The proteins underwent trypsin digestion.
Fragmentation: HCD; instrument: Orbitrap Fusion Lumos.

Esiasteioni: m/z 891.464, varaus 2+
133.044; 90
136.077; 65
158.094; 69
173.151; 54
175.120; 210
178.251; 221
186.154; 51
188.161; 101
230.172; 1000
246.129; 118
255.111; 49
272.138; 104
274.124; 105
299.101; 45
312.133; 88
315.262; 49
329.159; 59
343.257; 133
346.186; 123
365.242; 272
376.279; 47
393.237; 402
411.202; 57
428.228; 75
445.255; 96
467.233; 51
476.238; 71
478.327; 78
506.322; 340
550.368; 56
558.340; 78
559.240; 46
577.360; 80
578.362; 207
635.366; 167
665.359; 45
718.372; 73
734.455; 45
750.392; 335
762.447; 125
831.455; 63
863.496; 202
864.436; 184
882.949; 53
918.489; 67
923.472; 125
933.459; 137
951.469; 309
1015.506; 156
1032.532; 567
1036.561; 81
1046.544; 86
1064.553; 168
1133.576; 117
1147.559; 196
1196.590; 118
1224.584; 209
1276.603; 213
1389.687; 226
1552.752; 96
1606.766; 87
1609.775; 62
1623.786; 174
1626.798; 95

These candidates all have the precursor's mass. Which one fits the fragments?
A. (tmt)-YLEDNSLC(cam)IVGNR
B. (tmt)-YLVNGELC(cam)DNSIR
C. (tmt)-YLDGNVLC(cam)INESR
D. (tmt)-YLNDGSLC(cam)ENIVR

It's A: (tmt)-YLEDNSLC(cam)IVGNR. The number of matched b and y ions is 19 for A, 5 for B, 5 for C and 5 for D.

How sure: 0.99
What each peak is:
y1 175.120
y3 346.186
y4 445.255
y5 558.340
y6 718.372
y7 831.455
y8 918.489
y9 1032.532
y10 1147.559
y11 1276.603
y12 1389.687
b1 393.237
b2 506.322
b3 635.366
b4 750.392
b5 864.436
b6 951.469
b7 1064.553
b8 1224.584
y1-NH3 158.094
y2-NH3 272.138
y3-NH3 329.159
y4-NH3 428.228
y9-NH3 1015.506
b6-H2O 933.459
b7-H2O 1046.544
a1 365.242
a2 478.327
a6 923.472
a7 1036.561
a8 1196.590
precursor-NH3^2 882.949
int LC(cam)-CO 246.129
int LC(cam) 274.124
immonium C(cam) 133.044
immonium Y 136.077
intact tag 230.172